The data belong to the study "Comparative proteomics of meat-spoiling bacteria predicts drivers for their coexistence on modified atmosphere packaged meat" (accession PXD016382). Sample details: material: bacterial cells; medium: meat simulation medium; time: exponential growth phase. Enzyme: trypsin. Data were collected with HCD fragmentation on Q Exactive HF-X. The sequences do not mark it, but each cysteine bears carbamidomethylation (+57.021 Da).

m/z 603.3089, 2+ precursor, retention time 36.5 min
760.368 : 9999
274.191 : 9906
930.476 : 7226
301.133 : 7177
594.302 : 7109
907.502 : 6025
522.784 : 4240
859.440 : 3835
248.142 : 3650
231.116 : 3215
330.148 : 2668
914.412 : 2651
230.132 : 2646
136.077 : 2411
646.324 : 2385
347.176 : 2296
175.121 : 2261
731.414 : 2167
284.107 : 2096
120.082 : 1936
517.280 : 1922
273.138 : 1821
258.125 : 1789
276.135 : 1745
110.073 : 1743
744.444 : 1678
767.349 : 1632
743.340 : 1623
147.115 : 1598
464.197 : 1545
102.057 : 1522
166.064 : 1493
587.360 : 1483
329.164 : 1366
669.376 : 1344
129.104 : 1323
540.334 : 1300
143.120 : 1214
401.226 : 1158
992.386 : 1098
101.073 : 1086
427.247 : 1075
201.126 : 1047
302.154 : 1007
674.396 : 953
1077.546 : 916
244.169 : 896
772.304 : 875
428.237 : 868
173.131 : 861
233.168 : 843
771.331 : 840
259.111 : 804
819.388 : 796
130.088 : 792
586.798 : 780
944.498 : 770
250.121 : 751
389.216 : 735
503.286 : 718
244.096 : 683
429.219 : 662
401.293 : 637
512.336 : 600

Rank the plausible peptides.
QFAVNEQDVR
Certainty: 0.99

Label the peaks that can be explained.
175.12 = y1 +R; 274.19 = y2 +V; 389.22 = y3 +D; 517.28 = y4 +Q; 646.32 = y5 +E; 760.37 = y6 +N; 859.44 = y7 +V; 930.48 = y8 +A; 1077.55 = y9 +F; 276.14 = b2 +QF; 347.18 = b3 +A; 743.34 = y6-NH3; 258.13 = b2-H2O; 259.11 = b2-NH3; 329.16 = b3-H2O; 330.15 = b3-NH3; 428.24 = b4-H2O; 429.22 = b4-NH3; 914.41 = b8-H2O; 101.07 = a1; 248.14 = a2; 594.30 = p-H2O++; 244.10 = int. NE; 102.06 = immonium E; 120.08 = immonium F